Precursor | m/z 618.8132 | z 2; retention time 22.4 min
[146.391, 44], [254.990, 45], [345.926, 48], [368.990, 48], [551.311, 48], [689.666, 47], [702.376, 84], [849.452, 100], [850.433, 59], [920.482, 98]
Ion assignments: 702.376 y6; 849.452 y7; 920.482 y8
Call: TSQAFAEDLVR
Conf.: 90%
Molecular formula: C53H85N15O19; Calculated monoisotopic mass: 1235.6146 Da; Error: -2.2 ppm; Backbone bonds with an ion: 3 of 10; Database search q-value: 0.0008; Taxon: Eubacterium maltosivorans; Precursor neutral mass: 1235.612 Da; Residues the ladder does not order: T1-Q3, A6-R11

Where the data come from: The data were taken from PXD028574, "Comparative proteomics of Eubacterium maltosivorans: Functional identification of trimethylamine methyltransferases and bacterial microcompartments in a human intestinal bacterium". The specimen is from Eubacterium maltosivorans. Experimental condition: material: cells; medium: basal medium with 2.5 g/L peptone and 2.5 g/L yeast extract; treatment: betaine; dose: 20 mM; time: late exponential phase. Peptides were generated by digestion with trypsin. Fragmentation: HCD; instrument: Orbitrap Exploris 480.